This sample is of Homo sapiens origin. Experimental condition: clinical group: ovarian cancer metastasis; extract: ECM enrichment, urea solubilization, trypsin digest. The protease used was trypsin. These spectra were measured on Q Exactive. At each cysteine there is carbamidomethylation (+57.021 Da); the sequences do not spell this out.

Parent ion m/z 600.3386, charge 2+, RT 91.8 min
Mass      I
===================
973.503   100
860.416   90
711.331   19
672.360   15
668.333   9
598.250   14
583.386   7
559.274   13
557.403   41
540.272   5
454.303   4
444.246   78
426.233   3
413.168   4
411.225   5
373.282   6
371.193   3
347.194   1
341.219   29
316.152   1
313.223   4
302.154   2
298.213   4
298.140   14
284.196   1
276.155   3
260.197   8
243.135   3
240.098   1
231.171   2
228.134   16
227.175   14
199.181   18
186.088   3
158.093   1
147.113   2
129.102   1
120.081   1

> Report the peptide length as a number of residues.
Residue count: 11.

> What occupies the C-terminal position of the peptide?
It is lysine (K).

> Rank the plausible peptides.
ILLGMLDPAEK [99%]

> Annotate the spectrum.
129.102 y1-H2O, 147.113 y1, 199.181 a2, 227.175 b2, 276.155 y2, 284.196 internal-LLG, 298.140 internal-PAE, 302.154 internal-LGM, 347.194 y3, 413.168 internal-DPAE, 426.233 y4-H2O, 444.246 y4, 559.274 y5, 672.360 y6, 860.416 y8, 973.503 y9

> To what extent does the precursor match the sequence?
The error is -0.4 ppm relative to the theoretical m/z of 600.3388.

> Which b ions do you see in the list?
b2.

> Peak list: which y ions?
y1, y2, y3, y4, y5, y6, y8 and y9.

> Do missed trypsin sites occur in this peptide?
No missed cleavages.